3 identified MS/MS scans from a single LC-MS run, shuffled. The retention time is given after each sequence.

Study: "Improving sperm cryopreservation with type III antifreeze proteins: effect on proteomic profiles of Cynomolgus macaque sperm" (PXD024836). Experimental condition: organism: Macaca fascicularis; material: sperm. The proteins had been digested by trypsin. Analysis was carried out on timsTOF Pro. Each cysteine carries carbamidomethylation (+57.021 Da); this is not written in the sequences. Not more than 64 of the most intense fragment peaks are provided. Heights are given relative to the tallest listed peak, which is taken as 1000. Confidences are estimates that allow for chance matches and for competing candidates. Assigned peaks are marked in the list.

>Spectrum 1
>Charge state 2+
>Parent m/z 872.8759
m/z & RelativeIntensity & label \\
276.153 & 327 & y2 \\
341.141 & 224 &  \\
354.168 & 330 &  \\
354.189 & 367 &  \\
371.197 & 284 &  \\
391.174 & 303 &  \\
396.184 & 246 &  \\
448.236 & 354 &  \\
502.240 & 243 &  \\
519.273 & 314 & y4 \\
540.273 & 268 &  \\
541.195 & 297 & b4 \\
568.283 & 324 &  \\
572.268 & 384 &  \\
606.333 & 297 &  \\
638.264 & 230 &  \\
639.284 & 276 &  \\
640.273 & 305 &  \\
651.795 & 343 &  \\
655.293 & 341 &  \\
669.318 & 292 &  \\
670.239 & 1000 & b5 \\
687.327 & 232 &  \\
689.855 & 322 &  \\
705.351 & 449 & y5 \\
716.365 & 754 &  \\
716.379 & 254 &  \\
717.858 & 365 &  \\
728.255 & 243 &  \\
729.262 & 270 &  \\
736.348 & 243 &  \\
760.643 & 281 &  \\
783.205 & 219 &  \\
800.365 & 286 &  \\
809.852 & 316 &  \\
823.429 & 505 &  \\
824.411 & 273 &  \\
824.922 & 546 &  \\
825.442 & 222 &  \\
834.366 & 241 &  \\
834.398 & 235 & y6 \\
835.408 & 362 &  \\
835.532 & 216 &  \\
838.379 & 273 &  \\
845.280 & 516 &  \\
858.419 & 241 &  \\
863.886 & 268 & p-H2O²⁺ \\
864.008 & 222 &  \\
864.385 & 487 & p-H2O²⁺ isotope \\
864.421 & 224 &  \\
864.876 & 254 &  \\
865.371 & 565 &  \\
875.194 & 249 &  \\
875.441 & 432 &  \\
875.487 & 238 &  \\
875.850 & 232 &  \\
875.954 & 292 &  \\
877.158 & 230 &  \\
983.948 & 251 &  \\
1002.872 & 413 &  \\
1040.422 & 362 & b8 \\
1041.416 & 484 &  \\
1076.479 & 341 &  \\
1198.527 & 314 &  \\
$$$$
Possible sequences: {"(pyro)-QYHEELQEWKDEK": 0.90}
Eluted at 22.4 min

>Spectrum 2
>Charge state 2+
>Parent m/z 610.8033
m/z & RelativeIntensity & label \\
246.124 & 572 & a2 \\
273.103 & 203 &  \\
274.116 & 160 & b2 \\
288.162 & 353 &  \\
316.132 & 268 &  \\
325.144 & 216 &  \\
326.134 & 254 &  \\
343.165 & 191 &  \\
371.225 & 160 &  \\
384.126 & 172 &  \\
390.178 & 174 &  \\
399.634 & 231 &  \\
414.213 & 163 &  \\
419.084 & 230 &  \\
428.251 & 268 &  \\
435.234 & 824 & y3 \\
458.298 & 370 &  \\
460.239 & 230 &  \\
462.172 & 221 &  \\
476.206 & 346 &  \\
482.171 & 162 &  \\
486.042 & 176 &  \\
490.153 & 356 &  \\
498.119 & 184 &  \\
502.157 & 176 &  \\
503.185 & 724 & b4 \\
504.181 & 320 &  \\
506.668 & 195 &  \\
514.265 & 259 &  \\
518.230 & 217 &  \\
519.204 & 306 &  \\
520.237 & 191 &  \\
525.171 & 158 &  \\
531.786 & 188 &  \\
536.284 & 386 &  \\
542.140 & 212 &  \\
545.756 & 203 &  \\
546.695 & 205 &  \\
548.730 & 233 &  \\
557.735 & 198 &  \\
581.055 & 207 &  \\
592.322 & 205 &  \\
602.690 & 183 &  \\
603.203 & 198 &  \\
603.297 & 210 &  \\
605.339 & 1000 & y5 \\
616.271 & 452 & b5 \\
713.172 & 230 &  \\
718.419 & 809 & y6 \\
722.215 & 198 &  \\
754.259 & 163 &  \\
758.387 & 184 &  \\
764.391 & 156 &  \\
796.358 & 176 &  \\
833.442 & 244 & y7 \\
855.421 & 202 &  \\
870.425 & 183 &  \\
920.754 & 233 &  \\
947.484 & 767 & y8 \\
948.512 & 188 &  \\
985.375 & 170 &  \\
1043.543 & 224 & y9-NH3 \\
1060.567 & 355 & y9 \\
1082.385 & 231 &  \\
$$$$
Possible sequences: {"CLNDIGICKK": 0.99}
Eluted at 11.2 min

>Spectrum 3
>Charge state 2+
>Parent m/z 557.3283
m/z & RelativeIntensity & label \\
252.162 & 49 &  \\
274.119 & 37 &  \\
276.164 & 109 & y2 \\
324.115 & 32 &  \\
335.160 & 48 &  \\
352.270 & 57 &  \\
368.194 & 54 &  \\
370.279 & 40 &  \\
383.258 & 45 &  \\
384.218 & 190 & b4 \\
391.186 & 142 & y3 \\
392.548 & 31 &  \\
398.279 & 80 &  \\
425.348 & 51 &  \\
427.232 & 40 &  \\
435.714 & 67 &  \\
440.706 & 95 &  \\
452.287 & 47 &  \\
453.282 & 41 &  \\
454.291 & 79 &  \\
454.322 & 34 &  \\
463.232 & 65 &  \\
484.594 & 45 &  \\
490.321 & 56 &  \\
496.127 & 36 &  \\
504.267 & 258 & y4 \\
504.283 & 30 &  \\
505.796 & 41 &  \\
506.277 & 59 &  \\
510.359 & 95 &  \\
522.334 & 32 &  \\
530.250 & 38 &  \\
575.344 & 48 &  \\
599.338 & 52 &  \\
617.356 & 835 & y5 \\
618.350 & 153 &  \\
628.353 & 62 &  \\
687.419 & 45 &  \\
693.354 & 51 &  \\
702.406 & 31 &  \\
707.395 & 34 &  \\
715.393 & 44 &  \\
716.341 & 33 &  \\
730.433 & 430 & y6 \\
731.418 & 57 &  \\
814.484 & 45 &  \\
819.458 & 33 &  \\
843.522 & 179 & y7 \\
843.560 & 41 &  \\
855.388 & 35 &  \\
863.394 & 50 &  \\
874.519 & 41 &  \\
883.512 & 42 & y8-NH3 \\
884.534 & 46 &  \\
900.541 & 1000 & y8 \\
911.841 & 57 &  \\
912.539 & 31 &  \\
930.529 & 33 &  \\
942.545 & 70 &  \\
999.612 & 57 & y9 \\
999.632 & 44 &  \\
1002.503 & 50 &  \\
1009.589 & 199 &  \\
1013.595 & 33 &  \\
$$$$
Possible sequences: {"NVGLLLIDTR": 0.99}
Eluted at 50.3 min